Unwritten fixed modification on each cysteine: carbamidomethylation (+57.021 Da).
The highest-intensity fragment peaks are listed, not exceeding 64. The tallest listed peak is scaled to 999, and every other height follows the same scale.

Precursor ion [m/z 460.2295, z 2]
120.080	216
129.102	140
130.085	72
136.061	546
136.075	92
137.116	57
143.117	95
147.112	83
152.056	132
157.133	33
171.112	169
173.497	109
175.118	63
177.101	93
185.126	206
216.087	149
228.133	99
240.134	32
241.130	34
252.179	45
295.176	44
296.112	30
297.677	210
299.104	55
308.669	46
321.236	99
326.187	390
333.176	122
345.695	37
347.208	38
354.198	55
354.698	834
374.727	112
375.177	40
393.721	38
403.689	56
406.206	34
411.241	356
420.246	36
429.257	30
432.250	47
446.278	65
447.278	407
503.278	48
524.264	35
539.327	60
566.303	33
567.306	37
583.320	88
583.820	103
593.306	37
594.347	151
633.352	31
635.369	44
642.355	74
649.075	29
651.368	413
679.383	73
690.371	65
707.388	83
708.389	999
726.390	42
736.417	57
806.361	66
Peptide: LGGFGS(ph)K(+8)R(+10), confident, 99%
Precursor mass error: +0.1 ppm
Backbone bonds with an ion: 5 of 7
Taxon: Homo sapiens
Residues whose order the peaks leave open: F4-S6
Labelled peaks: y7-H3PO4 = 708.389; y7-H3PO4^2 = 354.698; y6-H3PO4 = 651.368; y4-H3PO4 = 447.278; y6-H3PO4^2 = 326.187; parent-H3PO4^2 = 411.241; immonium F = 120.080; y5-H3PO4^2 = 297.677; y1 = 185.126; b2 = 171.112; y5-H3PO4 = 594.347; b3 = 228.133; y2 = 321.236; a2 = 143.117; y7 = 806.361; y7^2 = 403.689; y6^2 = 375.177

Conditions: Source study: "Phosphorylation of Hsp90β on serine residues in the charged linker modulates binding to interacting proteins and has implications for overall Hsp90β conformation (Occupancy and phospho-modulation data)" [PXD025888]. Species: Homo sapiens. Instrument | Orbitrap Fusion.